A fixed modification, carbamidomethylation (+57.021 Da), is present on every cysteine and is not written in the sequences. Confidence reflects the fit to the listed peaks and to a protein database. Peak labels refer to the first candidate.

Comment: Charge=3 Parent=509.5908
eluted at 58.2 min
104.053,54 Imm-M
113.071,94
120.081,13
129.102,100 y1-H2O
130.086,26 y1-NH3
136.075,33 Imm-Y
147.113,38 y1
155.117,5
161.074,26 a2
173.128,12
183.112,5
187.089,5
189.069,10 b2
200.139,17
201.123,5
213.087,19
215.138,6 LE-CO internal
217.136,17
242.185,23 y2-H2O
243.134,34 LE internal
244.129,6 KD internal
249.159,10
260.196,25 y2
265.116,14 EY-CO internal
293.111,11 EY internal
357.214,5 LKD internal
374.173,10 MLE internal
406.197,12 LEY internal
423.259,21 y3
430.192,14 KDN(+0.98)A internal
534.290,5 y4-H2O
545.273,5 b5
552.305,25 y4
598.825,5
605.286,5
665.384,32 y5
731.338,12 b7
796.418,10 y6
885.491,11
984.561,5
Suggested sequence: GMLKDN(+0.98)AMLEYLK
Match probability: 0.99
PTMs: deamidation on N6
Calculated mass: 1525.7520 Da
Mass error: -1.0 ppm
Backbone bonds with an ion: 8 of 12
Species: Homo sapiens
Measured neutral mass: 1525.751 Da
Order not fixed by the main ion series: G1-M2, L3-D5, N6-A7

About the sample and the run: Sample species: Homo sapiens. Cytoplasmic protein fraction of HCT116 cells; shotgun proteomics (LC-MS/MS) on a Q Exactive. Sample details: strain: HCT116; material: cultured cells; extract: cytoplasmic fraction; treatment: untreated; method: shotgun LC-MS/MS, Q Exactive. The peptides come from proteins digested with trypsin. Fragment ions were generated by HCD.